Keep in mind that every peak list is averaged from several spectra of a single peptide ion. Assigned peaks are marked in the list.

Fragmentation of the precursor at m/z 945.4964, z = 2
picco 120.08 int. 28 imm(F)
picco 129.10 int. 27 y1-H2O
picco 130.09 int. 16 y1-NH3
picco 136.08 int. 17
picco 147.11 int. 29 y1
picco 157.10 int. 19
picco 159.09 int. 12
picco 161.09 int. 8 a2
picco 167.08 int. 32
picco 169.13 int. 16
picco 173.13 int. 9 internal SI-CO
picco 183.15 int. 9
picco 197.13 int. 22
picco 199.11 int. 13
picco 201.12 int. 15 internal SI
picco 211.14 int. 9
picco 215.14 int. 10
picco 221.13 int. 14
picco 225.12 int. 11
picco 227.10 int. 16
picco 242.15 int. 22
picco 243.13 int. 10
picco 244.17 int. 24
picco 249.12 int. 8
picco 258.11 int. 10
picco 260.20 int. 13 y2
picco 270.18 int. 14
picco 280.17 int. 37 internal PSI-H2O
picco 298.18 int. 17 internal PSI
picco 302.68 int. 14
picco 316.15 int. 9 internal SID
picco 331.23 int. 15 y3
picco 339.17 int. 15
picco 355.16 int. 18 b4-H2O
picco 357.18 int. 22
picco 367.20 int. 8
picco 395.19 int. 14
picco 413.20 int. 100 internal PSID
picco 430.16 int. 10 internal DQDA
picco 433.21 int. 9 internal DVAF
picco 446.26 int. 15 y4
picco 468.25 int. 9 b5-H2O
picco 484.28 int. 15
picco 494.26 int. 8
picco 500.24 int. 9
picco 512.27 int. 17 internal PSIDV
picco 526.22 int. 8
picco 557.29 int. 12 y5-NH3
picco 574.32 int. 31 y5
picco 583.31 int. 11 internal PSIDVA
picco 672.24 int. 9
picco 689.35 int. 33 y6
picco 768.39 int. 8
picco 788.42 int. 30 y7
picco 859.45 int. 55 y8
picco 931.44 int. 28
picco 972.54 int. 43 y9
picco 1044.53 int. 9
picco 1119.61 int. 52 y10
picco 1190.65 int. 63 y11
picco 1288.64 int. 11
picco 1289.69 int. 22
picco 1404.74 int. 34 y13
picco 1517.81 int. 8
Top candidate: TSPSIDVAFLAVDQDALK (confidence 99%)
Modified residues: none | Formula: C84H136N20O29 | Calculated monoisotopic mass: 1888.9782 Da | Matched intensity: 61%

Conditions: The sample derives from Escherichia coli. Fragmentation: HCD.